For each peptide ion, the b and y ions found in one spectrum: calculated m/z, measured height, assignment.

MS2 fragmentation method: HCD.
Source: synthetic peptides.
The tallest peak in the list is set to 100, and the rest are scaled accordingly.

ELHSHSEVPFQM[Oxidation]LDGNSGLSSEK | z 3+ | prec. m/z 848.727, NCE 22
147.113 5 y1+
363.187 9 y3+
450.219 22 y4+
460.217 6 b8++
508.743 18 b9++
582.278 17 b10++
620.325 9 y6+
627.288 14 y12++
646.307 67 b11++
691.316 20 b6+
691.317 20 y13++
707.357 19 y7+
719.825 100 b12++
776.367 44 b13++
813.377 85 y15++
820.358 9 b7+
821.400 16 y8+
833.880 36 b14++
862.391 6 b15++
878.421 53 y9+
919.412 78 b16++
919.427 78 b8+
962.928 9 b17++
993.448 63 y10+
1016.480 33 b9+
1106.532 38 y11+
1163.548 15 b10+
1253.568 27 y12+

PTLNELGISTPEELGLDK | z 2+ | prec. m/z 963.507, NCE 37
147.113 18 y1+
199.108 63 b2+
262.140 36 y2+
312.192 15 b3+
375.224 13 y3+
426.235 35 b4+
432.245 75 y4+
545.329 50 y5+
555.277 45 b5+
668.361 10 b6+
674.372 28 y6+
725.383 8 b7+
803.415 8 y7+
838.467 2 b8+
864.457 4 y16++
900.467 100 y8+
1001.515 17 y9+
1088.547 40 y10+
1201.631 9 y11+
1258.652 34 y12+
1371.737 12 y13+
1500.779 3 y14+
1614.822 3 y15+

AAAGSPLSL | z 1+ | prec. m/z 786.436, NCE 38
132.102 7 y1+
143.081 46 b2+
214.119 21 b3+
219.134 66 y2+
271.140 14 b4+
332.218 23 y3+
358.172 19 b5+
429.271 100 y4+
455.225 9 b6+
516.303 5 y5+
568.309 4 b7+
655.341 1 b8+

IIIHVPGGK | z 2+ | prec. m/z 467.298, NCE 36
147.113 23 y1+
204.134 7 y2+
227.175 19 b2+
261.156 11 y3+
297.672 22 y6++
354.214 4 y7++
358.208 100 y4+
457.277 21 y5+
594.336 10 y6+
707.420 5 y7+

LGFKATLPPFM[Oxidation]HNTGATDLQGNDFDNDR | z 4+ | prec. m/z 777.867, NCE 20
175.119 4 y1+
290.146 3 y2+
404.189 6 y3+
476.691 8 y8++
519.216 18 y4+
540.721 17 y9++
597.263 5 y10++
639.317 21 b18+++
666.284 24 y5+
677.012 10 b19+++
719.698 4 b20+++
731.445 17 b7+
735.882 5 b13++
738.705 10 b21+++
781.311 20 y6+
793.342 3 y21+++
814.916 4 b15++
815.062 7 b23+++
850.435 25 b16++
895.354 14 y7+
900.959 13 b17++
952.375 64 y8+
958.472 100 b18++
1015.014 43 b19++
1079.043 14 b20++
1080.434 11 y9+

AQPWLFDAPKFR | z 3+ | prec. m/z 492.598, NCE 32
175.119 10 y1+
200.103 61 b2+
274.171 17 y4++
309.690 18 y5++
322.187 7 y2+
367.203 4 y6++
440.737 23 y7++
450.282 6 y3+
497.279 41 y8++
547.335 43 y4+
590.319 34 y9++
618.372 74 y5+
638.846 45 y10++
733.399 49 y6+
880.468 100 y7+
993.552 94 y8+
1179.631 13 y9+

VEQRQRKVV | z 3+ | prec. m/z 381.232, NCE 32
118.086 4 y1+
217.155 2 y2+
229.118 2 b2+
345.250 1 y3+
393.259 1 y6++
457.288 30 y7++
463.270 18 b7++
501.351 1 y4+
512.804 14 b8++
521.809 100 y8++
629.409 2 y5+
797.438 1 b6+

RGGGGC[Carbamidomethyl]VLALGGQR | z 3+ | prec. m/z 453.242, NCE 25
175.119 4 y1+
193.101 1 b5++
209.114 1 y4++
265.656 8 y5++
273.116 8 b6++
301.174 2 y6++
303.178 1 y2+
322.650 20 b7++
328.173 1 b4+
357.716 2 y7++
360.199 12 y3+
379.192 33 b8++
385.194 2 b5+
407.251 1 y8++
414.711 17 b9++
417.220 100 y4+
471.253 1 b10++
499.764 1 b11++
530.305 59 y5+
545.225 38 b6+
601.342 75 y6+
644.293 81 b7+
714.426 20 y7+
757.377 18 b8+
813.494 1 y8+
828.414 30 b9+
941.499 1 b10+

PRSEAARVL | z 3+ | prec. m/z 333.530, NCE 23
127.584 3 b2++
132.102 10 y1+
171.100 7 b3++
229.658 3 y4++
231.170 3 y2+
235.622 47 b4++
254.161 23 b2+
265.176 6 y5++
271.140 23 b5++
306.659 1 b6++
341.193 7 b3+
384.709 38 b7++
387.271 29 y3+
434.243 17 b8++
451.264 53 y8++
458.309 100 y4+
470.236 48 b4+
529.346 65 y5+
541.273 15 b5+
612.310 1 b6+
658.388 3 y6+
745.420 4 y7+

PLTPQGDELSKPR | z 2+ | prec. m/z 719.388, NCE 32
175.119 3 y1+
211.144 47 b2+
272.172 10 y2+
312.192 36 b3+
365.216 2 y6++
400.267 4 y3+
487.299 5 y4+
515.270 6 y9++
537.303 1 b5+
563.796 71 y10++
600.383 6 y5+
614.320 35 y11++
670.862 2 y12++
709.352 1 b7+
729.425 13 y6+
844.452 5 y7+
901.474 25 y8+
1029.532 11 y9+
1126.585 100 y10+
1166.605 1 b11+
1227.633 20 y11+
1340.717 3 y12+

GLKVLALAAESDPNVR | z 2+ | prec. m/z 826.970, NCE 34
171.113 2 b2+
175.119 7 y1+
274.187 2 y2+
299.208 7 b3+
388.230 1 y3+
398.276 26 b4+
485.283 100 y4+
511.360 8 b5+
536.275 1 y10++
582.397 7 b6+
600.310 1 y5+
687.342 5 y6+
695.481 3 b7+
741.917 1 y14++
766.519 2 b8+
816.385 5 y7+
837.556 1 b9+
887.422 11 y8+
958.459 18 y9+
966.598 1 b10+
1071.543 14 y10+
1142.580 17 y11+
1168.657 1 b12+
1255.664 16 y12+
1354.733 6 y13+
1482.828 1 y14+

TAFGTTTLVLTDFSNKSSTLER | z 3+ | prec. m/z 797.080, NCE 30
173.092 100 b2+
175.119 21 y1+
304.162 6 y2+
320.160 16 b3+
377.182 10 b4+
584.801 13 y10++
605.325 9 y5+
642.315 9 y11++
692.357 34 y6+
692.839 29 y12++
749.381 47 y13++
798.915 45 y14++
855.457 34 y15++
905.981 38 y16++
934.495 13 y8+
956.505 34 y17++
1007.029 15 y18++
1021.527 23 y9+
1035.539 36 y19++
1109.073 19 y20++
1168.596 18 y10+
1283.623 15 y11+
1384.670 32 y12+
1497.754 28 y13+
1596.823 8 y14+

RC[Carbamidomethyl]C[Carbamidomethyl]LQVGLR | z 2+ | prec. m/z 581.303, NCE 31
175.119 100 y1+
288.203 26 y2+
359.660 4 b5++
437.705 5 b7++
477.170 4 b3+
590.254 5 b4+
718.312 17 b5+
817.381 21 b6+
845.466 11 y7+
874.402 21 b7+
987.486 25 b8+
1005.497 25 y8+